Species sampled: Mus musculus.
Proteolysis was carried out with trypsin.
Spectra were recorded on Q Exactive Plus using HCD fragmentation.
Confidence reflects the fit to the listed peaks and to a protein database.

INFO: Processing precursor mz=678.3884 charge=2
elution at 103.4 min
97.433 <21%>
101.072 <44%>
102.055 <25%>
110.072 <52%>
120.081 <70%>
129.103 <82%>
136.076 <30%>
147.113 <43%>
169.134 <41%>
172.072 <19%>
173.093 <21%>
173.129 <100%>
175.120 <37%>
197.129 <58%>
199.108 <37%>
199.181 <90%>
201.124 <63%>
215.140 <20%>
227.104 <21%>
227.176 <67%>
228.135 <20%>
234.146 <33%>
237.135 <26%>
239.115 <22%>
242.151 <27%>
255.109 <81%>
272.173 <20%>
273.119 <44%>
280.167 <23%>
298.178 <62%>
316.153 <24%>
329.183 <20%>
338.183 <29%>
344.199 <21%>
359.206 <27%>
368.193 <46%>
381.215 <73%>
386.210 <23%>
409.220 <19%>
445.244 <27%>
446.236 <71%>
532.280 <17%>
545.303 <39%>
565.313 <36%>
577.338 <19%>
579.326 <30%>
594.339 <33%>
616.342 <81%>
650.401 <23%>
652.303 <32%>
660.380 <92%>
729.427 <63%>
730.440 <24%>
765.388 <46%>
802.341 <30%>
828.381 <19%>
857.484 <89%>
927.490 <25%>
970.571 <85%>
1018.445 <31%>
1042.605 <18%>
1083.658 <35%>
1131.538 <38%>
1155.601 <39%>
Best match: NGTILQLAVSPSR
Estimated probability: 99%
Theoretical neutral mass: 1354.7569 Da
Explained intensity: 30%
Protein match: Engulfment and cell motility protein 2 (Elmo2, Q8BHL5)
Residues: 71-83
Protein's organism: Mus musculus
Observed mass: 1354.762 Da
Order taken from the database: N1-G2, P11-S12
Ions assigned: 101.072 is imm. Q | 172.072 is b2 | 175.120 is y1 | 255.109 is b3-H2O | 273.119 is b3 | 359.206 is y3 | 368.193 is b4-H2O | 386.210 is b4 | 446.236 is y4 | 545.303 is y5 | 616.342 is y6 | 729.427 is y7 | 857.484 is y8 | 970.571 is y9 | 1083.658 is y10